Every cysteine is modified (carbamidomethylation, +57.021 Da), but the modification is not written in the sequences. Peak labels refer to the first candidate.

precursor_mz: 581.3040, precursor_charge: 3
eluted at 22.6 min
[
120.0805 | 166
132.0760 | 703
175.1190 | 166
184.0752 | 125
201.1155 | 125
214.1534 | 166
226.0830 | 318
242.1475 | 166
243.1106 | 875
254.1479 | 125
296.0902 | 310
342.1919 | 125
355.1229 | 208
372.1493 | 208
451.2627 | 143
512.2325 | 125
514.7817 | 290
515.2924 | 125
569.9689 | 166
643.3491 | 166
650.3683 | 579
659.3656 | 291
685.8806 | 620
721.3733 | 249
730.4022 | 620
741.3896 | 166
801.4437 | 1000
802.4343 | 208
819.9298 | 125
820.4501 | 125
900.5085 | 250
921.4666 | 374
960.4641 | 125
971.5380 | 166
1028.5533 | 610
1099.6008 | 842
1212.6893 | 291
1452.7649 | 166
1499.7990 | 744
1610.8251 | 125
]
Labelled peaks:
175.1190 → y1
451.2627 → y3
659.3656 → y5
730.4022 → y6
801.4437 → y7
900.5085 → y8
971.5380 → y9
1028.5533 → y10
514.7817 → y10^2
1099.6008 → y11
1212.6893 → y12
650.3683 → y13^2
685.8806 → y14^2
1499.7990 → y15
243.1106 → b2
372.1493 → b3
741.3896 → y15-H2O^2
1610.8251 → y16-NH3
226.0830 → b2-NH3
355.1229 → b3-NH3
Peptide call: NQEASIAGAVAAAHYIR
Reliability: 99%
Chemical formula: C75H120N24O24 | Calculated mass: 1740.8907 Da | Order not fixed by the main ion series: N1-Q2, A13-H14, Y15-I16

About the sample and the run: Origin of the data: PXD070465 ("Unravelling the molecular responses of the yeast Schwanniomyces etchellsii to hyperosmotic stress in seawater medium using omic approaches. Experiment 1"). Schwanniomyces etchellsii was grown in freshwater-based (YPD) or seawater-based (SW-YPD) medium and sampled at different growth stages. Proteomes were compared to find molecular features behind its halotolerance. Conditions of this sample: organism: Schwanniomyces etchellsii; strain: CECT 11406; material: yeast cells. Enzymatic digestion was performed using trypsin. Source instrument: TripleTOF 6600+.